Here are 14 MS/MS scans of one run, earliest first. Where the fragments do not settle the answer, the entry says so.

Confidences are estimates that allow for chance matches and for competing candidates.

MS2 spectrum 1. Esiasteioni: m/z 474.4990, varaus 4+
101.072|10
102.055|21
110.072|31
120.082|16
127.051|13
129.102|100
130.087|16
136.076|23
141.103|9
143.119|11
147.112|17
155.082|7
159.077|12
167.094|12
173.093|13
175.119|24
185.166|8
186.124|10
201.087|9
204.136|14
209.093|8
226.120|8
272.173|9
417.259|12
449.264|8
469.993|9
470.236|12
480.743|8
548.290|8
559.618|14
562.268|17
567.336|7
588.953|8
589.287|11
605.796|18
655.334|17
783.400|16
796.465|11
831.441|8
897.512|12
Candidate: KAESSEEHVTPREPLGK with an M+1 precursor (probable)
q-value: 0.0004
Fragment matches: 102.055 [immonium E]; 110.072 [immonium H]; 129.102 [y1-H2O]; 130.087 [y1-NH3]; 147.112 [y1]; 186.124 [y2-H2O]; 204.136 [y2]; 449.264 [y8^2]; 469.993 [p-NH3^4]; 567.336 [y10^2]; 589.287 [y16^3]; 783.400 [y14^2]; 796.465 [y7]; 897.512 [y8]

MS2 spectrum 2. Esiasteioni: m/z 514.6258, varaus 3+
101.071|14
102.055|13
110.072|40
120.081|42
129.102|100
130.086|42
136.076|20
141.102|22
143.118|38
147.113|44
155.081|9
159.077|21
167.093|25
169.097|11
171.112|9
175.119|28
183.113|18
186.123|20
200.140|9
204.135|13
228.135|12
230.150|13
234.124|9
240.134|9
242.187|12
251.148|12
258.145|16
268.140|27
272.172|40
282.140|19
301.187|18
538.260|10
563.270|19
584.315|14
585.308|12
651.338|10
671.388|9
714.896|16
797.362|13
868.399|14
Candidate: LGSKVE[+57.0215]TVVRDGPK (unlikely); or LGSK[+57.0215]VETVVRDGPK (unlikely)
Fragment matches (best match): 129.102 [y1-H2O]; 130.086 [y1-NH3]; 143.118 [a2]; 147.113 [y1]; 171.112 [b2]; 230.150 [a3]; 240.134 [b3-H2O]; 258.145 [b3]; 301.187 [y3]; 671.388 [y6]; 714.896 [y13^2]

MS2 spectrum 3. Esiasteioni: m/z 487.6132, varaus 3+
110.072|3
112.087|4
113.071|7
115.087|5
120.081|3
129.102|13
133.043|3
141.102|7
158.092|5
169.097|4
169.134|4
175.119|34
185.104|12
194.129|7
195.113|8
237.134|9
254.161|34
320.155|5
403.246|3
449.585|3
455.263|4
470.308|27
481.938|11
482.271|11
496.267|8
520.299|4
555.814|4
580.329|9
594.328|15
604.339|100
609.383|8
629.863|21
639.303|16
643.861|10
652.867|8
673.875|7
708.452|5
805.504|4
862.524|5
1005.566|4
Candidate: PRPAC[+57.0215]GPVRPVVR (confident)
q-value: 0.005
Peptide ends: one end was not made by the enzyme
Fragment matches: 112.087 [immonium R-NH3]; 133.043 [immonium C(cam)]; 141.102 [int PA-CO]; 158.092 [y1-NH3]; 169.097 [int PA]; 175.119 [y1]; 237.134 [b2-NH3]; 254.161 [b2]; 320.155 [b6^2]; 455.263 [y12^3]; 470.308 [y4]; 481.938 [p-NH3^3]; 482.271 [p-NH3^3 M+1]; 496.267 [b9^2]; 520.299 [y9^2]; 555.814 [y10^2]; 594.328 [b11^2]; 604.339 [y11^2]; 609.383 [y5-NH3]; 639.303 [b6]; 643.861 [b12^2]; 673.875 [y12-NH3^2]; 708.452 [y6-NH3]; 805.504 [y7-NH3]; 862.524 [y8-NH3]

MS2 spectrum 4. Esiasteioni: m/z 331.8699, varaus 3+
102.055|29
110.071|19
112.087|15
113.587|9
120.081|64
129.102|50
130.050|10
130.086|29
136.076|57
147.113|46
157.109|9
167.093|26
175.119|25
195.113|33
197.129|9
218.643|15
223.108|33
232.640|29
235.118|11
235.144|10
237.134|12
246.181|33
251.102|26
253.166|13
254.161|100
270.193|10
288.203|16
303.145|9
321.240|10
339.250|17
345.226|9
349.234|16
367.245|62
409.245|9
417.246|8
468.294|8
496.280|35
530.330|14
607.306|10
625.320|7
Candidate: RIH[+57.0215]LELR (possible)
Fragment matches: 102.055 [immonium E]; 110.071 [immonium H]; 112.087 [immonium R-NH3]; 157.109 [y1-H2O]; 175.119 [y1]; 232.640 [b3^2]; 253.166 [b2-NH3]; 270.193 [b2]; 288.203 [y2]; 417.246 [y3]; 530.330 [y4]

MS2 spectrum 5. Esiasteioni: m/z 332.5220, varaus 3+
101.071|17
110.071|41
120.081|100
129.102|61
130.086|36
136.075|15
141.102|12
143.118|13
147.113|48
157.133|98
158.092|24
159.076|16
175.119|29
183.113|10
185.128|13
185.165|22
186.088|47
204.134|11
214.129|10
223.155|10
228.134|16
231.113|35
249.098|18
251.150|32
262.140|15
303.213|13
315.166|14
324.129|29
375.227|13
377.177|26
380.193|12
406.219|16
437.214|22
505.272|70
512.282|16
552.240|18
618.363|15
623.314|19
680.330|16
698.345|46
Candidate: IAIE[+57.0215]HLDK (likely)
Fragment matches: 110.071 [immonium H]; 129.102 [y1-H2O]; 130.086 [y1-NH3]; 147.113 [y1]; 157.133 [a2]; 185.128 [b2]; 262.140 [y2]; 375.227 [y3]; 406.219 [y6^2]; 437.214 [int IE[+57.0215]H]; 512.282 [y4]; 552.240 [int E[+57.0215]HLD]; 680.330 [y5-H2O]; 698.345 [y5]

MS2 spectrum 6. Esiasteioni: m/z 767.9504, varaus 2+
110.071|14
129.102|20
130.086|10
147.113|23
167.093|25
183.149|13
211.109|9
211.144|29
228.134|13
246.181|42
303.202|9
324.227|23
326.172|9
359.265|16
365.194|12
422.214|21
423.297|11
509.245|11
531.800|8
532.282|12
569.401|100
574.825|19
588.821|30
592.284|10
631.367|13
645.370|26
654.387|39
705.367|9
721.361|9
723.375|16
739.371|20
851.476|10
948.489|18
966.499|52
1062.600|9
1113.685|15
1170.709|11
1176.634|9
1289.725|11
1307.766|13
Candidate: VQH[+57.0215]STLKDPLIVK (likely)
Fragment matches: 110.071 [immonium H]; 129.102 [y1-H2O]; 130.086 [y1-NH3]; 147.113 [y1]; 183.149 [int PL-CO]; 211.109 [b2-NH3]; 211.144 [int PL]; 228.134 [b2]; 246.181 [y2]; 324.227 [int PLI]; 326.172 [int DPL]; 359.265 [y3]; 422.214 [b3]; 423.297 [int PLIV]; 509.245 [b4]; 532.282 [b9^2]; 569.401 [y5]; 588.821 [b10^2]; 592.284 [b5-H2O]; 645.370 [b11^2]; 654.387 [y11^2]; 705.367 [b6-H2O]; 723.375 [b6]; 851.476 [b7]; 948.489 [b8-H2O]; 966.499 [b8]; 1113.685 [y10]; 1176.634 [b10]; 1289.725 [b11]; 1307.766 [y11]

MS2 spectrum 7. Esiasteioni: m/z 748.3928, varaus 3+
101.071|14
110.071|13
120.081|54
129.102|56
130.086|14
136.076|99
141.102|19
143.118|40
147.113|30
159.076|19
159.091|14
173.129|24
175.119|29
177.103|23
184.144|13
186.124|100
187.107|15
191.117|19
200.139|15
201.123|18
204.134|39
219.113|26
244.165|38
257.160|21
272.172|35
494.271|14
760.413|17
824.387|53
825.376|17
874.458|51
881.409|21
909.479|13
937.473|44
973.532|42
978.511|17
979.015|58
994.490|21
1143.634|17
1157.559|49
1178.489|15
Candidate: VGSHITGGDIYGIVNE[+57.0215]NSLIK (unlikely)
Fragment matches: 110.071 [immonium H]; 129.102 [a2]; 130.086 [y1-NH3]; 136.076 [immonium Y]; 147.113 [y1]; 159.076 [int TG]; 173.129 [int SL-CO]; 201.123 [int SL]; 494.271 [b5]; 760.413 [y6]; 824.387 [b9]; 874.458 [y7]; 909.479 [a10]; 937.473 [b10]; 973.532 [y8]; 1143.634 [y10]; 1157.559 [b12]

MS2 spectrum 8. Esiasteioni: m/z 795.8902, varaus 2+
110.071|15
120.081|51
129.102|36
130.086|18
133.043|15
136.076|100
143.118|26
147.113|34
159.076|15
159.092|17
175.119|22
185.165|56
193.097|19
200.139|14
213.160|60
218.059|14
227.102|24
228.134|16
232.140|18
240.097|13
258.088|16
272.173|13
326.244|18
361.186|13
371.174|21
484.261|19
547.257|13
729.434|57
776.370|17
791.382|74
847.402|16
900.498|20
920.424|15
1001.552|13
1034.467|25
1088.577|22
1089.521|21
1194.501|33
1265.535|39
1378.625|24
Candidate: VILAC[+57.0215]NEPFWE[+57.0215]R (likely)
Fragment matches: 120.081 [immonium F]; 133.043 [immonium C(cam)]; 159.092 [immonium W]; 175.119 [y1]; 185.165 [a2]; 213.160 [b2]; 227.102 [int EP]; 326.244 [b3]; 361.186 [y2]; 547.257 [y3]; 791.382 [y5]; 920.424 [y6]; 1034.467 [y7]; 1194.501 [y8]; 1265.535 [y9]; 1378.625 [y10]

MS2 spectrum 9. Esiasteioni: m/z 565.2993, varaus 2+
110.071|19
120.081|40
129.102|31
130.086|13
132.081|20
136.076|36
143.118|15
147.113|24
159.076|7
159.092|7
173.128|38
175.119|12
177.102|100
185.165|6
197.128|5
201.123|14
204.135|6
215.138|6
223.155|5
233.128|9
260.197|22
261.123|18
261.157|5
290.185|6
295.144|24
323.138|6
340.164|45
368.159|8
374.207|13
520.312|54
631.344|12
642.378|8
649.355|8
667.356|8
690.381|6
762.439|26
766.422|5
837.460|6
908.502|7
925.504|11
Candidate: FGYLSKTE[+57.0215]K (possible); or FGYLSK[+57.0215]TEK (unlikely)
Fragment matches (best match): 120.081 [immonium F]; 129.102 [y1-H2O]; 130.086 [y1-NH3]; 136.076 [immonium Y]; 147.113 [y1]; 173.128 [int LS-CO]; 177.102 [a2]; 201.123 [int LS]; 340.164 [a3]; 368.159 [b3]; 631.344 [y5-H2O]; 649.355 [y5]; 762.439 [y6]; 925.504 [y7]

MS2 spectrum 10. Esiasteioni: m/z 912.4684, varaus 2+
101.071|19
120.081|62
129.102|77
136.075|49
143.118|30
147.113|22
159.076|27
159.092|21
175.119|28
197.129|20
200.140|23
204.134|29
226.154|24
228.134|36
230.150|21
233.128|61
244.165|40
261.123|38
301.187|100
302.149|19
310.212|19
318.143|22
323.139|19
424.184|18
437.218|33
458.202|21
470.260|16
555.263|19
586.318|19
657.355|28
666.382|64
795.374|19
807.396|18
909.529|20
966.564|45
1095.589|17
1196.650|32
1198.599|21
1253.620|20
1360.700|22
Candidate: FGPYYTEPVIAGLD[+57.0215]PK (likely)
Fragment matches: 120.081 [immonium F]; 129.102 [y1-H2O]; 136.075 [immonium Y]; 147.113 [y1]; 226.154 [y2-H2O]; 244.165 [y2]; 302.149 [b3]; 310.212 [int PVI]; 318.143 [int GPY]; 424.184 [int PYY]; 586.318 [y5]; 657.355 [y6]; 966.564 [y9]; 1095.589 [y10]; 1196.650 [y11]

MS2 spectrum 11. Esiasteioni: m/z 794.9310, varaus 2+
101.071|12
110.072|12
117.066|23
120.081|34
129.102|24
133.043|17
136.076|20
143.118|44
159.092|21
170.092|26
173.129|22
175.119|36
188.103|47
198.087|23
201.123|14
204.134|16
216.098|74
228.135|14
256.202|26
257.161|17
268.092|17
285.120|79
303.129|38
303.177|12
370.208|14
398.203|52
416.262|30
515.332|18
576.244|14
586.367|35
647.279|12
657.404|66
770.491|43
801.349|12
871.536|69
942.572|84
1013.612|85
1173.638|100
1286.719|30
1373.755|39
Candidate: [+57.0215]-SASLC[+57.0215]AATLAAVLQR (likely)
Fragment matches: 101.071 [immonium Q]; 117.066 [a1]; 133.043 [immonium C(cam)]; 173.129 [int SL-CO]; 175.119 [y1]; 188.103 [a2]; 198.087 [b2-H2O]; 201.123 [int SL]; 216.098 [b2]; 285.120 [b3-H2O]; 303.129 [b3]; 303.177 [y2]; 398.203 [b4-H2O]; 416.262 [y3]; 515.332 [y4]; 576.244 [b5]; 586.367 [y5]; 647.279 [b6]; 657.404 [y6]; 770.491 [y7]; 801.349 [b8-H2O]; 871.536 [y8]; 942.572 [y9]; 1013.612 [y10]; 1173.638 [y11]; 1286.719 [y12]; 1373.755 [y13]

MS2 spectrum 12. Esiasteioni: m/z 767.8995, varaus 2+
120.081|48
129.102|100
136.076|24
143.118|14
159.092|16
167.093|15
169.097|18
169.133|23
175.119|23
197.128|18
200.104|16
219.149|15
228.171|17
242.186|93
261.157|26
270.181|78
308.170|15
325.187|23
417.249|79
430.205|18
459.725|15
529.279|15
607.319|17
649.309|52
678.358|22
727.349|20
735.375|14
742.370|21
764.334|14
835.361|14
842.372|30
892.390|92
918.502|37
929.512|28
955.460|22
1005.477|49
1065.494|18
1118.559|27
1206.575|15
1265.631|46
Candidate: [+57.0215]-VLFLLGADGGC[+57.0215]VTR (unlikely)
Fragment matches: 120.081 [immonium F]; 129.102 [a1]; 175.119 [y1]; 242.186 [a2]; 261.157 [int LF]; 270.181 [b2]; 417.249 [b3]; 649.309 [y6]; 764.334 [y7]; 892.390 [y9]; 1005.477 [y10]; 1118.559 [y11]; 1265.631 [y12]

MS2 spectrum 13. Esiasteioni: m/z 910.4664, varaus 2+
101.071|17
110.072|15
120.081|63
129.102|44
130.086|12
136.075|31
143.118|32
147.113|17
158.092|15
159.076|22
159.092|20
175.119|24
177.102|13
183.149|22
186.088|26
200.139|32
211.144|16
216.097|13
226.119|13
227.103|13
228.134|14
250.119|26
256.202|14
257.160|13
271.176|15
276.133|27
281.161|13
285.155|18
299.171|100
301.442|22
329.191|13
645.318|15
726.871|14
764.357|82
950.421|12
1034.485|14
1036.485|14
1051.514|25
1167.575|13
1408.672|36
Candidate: QGLLPLTFADPAD[+57.0215]YNK (unlikely)
Fragment matches: 101.071 [a1]; 120.081 [immonium F]; 129.102 [y1-H2O]; 130.086 [y1-NH3]; 136.075 [immonium Y]; 147.113 [y1]; 158.092 [a2]; 183.149 [int LP-CO]; 186.088 [b2]; 211.144 [int LP]; 271.176 [a3]; 281.161 [b3-H2O]; 299.171 [b3]; 764.357 [y6]; 950.421 [y8]; 1408.672 [y12]

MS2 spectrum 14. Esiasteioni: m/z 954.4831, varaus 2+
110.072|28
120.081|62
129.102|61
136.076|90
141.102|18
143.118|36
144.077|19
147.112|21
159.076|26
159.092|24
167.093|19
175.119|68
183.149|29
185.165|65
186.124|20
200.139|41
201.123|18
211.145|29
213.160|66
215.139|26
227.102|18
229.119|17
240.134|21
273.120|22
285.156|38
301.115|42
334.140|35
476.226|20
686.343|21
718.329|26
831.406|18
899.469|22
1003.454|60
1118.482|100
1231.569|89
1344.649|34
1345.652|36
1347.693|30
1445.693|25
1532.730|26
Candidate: LVYSTLIDD[+57.0215]LNQWDR (likely)
Fragment matches: 136.076 [immonium Y]; 159.092 [immonium W]; 175.119 [y1]; 185.165 [a2]; 201.123 [int ID-CO]; 213.160 [b2]; 215.139 [int TL]; 229.119 [int ID]; 273.120 [y2-NH3]; 476.226 [y3]; 718.329 [y5]; 831.406 [y6]; 1003.454 [y7]; 1118.482 [y8]; 1231.569 [y9]; 1344.649 [y10]; 1345.652 [y10 M+1]; 1445.693 [y11]; 1532.730 [y12]

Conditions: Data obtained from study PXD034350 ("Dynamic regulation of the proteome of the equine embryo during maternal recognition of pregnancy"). Organism: Equus caballus. The study examines how the proteome and transcriptome of the equine embryo change during maternal recognition of pregnancy. Embryos were collected by uterine flushing from mares on days 10 to 13 after ovulation, and proteins were compared mainly between small (≤5 mm) and large (≥7 mm) embryos. Recorded for this sample: material: embryo (conceptus). The digest was prepared with trypsin. Mass spectrometer Q Exactive HF, fragmentation HCD.